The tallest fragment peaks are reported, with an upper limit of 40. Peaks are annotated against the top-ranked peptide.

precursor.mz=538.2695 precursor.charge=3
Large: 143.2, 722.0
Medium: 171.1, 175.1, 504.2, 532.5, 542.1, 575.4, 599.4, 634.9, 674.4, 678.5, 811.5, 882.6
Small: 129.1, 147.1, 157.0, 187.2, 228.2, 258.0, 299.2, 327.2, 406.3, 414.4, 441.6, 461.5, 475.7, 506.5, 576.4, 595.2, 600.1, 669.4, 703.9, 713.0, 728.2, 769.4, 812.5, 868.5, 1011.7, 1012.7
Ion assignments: y1 +R = 175.1; y4 +SLE = 504.2; y5 +A = 575.4; y6 +V = 674.4; y7 +H = 811.5; y7++ = 406.3; y8 +A = 882.6; y8++ = 441.6; y9 +E = 1011.7; y9++ = 506.5; y10++ +A = 542.1; y11++ +D = 599.4; y12++ +A = 634.9; y13++ +S = 678.5; y14++ +S = 722.0; b2 +GL = 171.1; b3 +S = 258.0; y1-H2O = 157.0; y13-H2O++ = 669.4; y14-H2O++ = 713.0; y14-H2O+++ = 475.7; y15-H2O++ = 769.4; b4-H2O = 327.2; a2 = 143.2; precursor-H2O+++ = 532.5; y5 iso1 = 576.4; y7 iso1 = 812.5
Best candidate: GLSSADAEAHVASLER, 99%
Mods: none
Chemical formula: C66H109N21O26
Monoisotopic mass: 1611.7853 Da
Mass error: +0.9 ppm
Matched intensity: 88%
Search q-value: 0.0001
Measured neutral mass: 1611.787 Da

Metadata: The sample was sourced from Methylorubrum extorquens PA1. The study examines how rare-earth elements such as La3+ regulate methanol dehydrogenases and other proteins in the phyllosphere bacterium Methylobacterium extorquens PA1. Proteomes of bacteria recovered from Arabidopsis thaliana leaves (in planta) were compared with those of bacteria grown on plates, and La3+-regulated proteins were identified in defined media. Conditions of this sample: strain: PA1; material: bacterial cells. Proteins were digested with trypsin. Recorded with HCD fragmentation (instrument: Orbitrap Fusion). MS2 resolution: low (0.5 m/z tolerance).